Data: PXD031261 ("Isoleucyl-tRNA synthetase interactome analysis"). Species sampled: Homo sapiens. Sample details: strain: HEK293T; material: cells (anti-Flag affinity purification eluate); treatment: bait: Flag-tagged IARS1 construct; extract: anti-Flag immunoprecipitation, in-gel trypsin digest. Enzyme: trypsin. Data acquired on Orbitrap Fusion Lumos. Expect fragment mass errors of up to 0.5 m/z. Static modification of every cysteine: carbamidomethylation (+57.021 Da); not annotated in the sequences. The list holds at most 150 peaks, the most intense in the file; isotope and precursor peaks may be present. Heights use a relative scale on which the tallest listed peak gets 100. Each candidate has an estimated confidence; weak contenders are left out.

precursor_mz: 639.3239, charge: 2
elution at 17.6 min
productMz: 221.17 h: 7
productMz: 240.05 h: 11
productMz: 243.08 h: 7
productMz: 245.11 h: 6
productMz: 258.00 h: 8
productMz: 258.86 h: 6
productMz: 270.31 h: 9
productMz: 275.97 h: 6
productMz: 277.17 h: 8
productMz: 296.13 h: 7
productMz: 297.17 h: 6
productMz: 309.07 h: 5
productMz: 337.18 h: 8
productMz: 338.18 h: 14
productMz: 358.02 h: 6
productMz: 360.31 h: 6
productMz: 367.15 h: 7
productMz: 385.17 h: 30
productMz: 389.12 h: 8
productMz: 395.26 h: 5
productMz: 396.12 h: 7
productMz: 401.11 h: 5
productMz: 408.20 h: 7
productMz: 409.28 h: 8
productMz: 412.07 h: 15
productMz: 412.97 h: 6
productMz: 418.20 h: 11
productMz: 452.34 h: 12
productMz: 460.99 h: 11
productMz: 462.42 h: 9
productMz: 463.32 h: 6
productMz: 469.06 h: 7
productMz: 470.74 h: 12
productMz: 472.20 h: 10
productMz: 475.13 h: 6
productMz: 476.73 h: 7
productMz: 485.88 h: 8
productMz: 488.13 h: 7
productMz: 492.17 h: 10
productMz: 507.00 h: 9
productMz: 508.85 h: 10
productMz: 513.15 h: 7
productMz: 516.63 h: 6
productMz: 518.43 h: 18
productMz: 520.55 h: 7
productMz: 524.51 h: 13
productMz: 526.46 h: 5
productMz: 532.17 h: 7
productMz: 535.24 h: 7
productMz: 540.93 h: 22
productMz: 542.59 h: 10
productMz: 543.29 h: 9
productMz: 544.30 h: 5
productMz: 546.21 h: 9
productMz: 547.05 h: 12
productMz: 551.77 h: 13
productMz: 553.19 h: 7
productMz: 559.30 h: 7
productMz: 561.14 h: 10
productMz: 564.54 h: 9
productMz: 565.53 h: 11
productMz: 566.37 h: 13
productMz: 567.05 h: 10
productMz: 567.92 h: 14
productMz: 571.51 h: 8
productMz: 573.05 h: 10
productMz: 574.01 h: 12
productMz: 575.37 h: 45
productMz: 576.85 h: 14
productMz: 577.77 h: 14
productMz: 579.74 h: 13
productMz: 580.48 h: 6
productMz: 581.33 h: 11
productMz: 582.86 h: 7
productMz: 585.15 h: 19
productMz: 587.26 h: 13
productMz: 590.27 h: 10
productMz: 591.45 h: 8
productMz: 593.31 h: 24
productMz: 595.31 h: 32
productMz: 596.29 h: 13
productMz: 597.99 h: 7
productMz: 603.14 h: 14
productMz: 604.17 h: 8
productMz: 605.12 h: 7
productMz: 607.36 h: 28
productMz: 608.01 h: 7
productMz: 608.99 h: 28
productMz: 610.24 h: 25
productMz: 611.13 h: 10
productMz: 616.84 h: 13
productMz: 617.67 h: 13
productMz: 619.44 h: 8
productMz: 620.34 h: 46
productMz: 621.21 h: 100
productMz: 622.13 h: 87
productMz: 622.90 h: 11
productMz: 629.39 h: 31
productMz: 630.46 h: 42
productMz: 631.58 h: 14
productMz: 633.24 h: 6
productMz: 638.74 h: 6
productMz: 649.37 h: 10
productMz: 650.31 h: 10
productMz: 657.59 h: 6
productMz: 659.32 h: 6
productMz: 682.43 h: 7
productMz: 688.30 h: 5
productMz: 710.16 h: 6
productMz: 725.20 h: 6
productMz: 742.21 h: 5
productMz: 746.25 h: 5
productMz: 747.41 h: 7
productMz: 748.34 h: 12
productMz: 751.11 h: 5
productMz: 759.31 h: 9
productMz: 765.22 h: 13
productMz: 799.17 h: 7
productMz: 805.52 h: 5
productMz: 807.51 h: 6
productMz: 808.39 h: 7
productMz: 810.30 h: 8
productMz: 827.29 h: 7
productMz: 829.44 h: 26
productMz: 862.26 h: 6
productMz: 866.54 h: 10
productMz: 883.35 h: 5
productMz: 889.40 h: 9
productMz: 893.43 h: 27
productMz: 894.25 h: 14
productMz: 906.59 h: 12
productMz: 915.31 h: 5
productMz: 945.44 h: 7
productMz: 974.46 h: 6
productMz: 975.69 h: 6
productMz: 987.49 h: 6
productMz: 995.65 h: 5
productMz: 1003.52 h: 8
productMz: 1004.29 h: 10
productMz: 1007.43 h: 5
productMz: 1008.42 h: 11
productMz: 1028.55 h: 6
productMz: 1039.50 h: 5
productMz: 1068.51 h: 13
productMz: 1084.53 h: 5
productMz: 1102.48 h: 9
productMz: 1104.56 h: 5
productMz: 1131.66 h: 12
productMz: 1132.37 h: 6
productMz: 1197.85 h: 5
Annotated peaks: 518.43 [y4]; 893.43 [y7 +M(ox)VE]; 1008.42 [y8 +N(deam)]; 270.31 [b2 +RI]; 385.17 [b3 +N(deam)]; 532.17 [b4 +M(ox)]; 889.40 [b7 +VEE]; 1131.66 [b9 +LE]; 1104.56 [y9-NH3]; 630.46 [p-H2O^2]; 894.25 [y7 13C]
Matches:
* RIN(deam)M(ox)VEELEK	strong, 85%
* none of these	very weak, 15%
Elemental formula: C53H92N14O20S | Theoretical neutral mass: 1276.6333 Da | Explained intensity: 11% | Bond coverage: 6 of 9 | Protein: Lysine--tRNA ligase (KARS1, Q15046) | Protein's organism: Homo sapiens | Observed mass: 1276.633 Da | Stretches of unproven order: R1-I2, V5-E6, L8-E9